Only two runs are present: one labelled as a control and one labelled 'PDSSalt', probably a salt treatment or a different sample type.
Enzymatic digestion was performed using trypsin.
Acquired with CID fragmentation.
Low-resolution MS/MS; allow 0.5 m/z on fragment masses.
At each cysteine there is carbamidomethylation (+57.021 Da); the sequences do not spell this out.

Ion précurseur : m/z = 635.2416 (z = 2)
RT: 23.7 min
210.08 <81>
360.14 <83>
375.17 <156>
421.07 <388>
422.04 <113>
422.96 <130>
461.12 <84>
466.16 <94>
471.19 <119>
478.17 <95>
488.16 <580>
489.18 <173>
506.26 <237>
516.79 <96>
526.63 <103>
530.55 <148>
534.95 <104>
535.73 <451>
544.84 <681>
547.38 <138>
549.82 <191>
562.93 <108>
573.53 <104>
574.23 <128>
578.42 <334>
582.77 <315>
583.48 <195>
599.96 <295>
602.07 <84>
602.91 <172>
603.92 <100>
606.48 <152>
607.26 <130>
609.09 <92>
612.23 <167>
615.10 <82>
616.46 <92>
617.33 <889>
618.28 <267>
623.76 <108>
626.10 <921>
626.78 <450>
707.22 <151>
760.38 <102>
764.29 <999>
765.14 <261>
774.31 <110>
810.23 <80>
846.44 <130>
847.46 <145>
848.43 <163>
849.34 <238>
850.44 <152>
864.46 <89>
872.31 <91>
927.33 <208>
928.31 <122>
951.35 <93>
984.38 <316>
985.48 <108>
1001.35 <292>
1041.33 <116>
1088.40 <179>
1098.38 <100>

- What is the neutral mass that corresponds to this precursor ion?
  First m/z − 1.00728, then × 2: 1268.469 Da.

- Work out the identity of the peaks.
  707.22 -> y6 | 764.29 -> y7 | 927.33 -> y8 | 984.38 -> y9 | 1041.33 -> y10 | 1098.38 -> y11 | 549.82 -> y11++ | 578.42 -> y12++ | 506.26 -> b7 | 872.31 -> b11 | 1001.35 -> b12 | 1088.40 -> b13 | 544.84 -> b13++ | 488.16 -> b7-H2O | 478.17 -> a7 | 626.10 -> prec-H2O++ | 489.18 -> b7-H2O isotope | 765.14 -> y7 isotope | 928.31 -> y8 isotope | 985.48 -> y9 isotope

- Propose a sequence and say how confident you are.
  GGGGGGYGGDHESY
Certainty: 99%
Also possible: none

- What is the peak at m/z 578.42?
  Ion y12++ is the peak at m/z 578.42: the last 12 residues (GGGGYGGDHESY), charge 2+.

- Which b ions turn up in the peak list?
  b7, b11, b12 and b13.

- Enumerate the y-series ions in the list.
  y6, y7, y8, y9, y10, y11 and y12.